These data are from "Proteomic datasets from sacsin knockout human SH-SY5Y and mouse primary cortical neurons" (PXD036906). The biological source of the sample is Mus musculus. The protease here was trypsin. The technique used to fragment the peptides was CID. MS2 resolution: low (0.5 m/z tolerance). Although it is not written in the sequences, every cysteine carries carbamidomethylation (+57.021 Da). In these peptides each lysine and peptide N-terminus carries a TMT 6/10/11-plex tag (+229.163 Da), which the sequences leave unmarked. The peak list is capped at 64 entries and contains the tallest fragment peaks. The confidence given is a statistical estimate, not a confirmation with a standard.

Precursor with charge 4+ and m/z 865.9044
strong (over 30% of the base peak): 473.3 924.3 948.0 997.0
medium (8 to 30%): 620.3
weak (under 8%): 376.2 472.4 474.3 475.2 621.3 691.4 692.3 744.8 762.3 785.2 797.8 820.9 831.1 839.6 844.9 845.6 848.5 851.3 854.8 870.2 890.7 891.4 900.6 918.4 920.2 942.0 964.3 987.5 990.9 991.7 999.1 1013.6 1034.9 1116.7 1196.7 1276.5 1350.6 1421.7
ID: GDLYFANVEENDSRNDYCCFAAFPK [0.90]
Monoisotopic mass: 3459.5906 Da
Precursor mass error: -0.6 ppm
Explained intensity: 22%
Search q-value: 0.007
Organism: Mus musculus
Neutral mass: 3459.588 Da
Order taken from the database: G1-Y17, C19-F20
Annotated peaks: 376.2 is y1, 473.3 is y2, 474.3 is y2 iso1, 620.3 is y3, 621.3 is y3 iso1, 691.4 is y4, 692.3 is y4 iso1, 762.3 is y5, 1116.7 is b17^2, 1196.7 is b18^2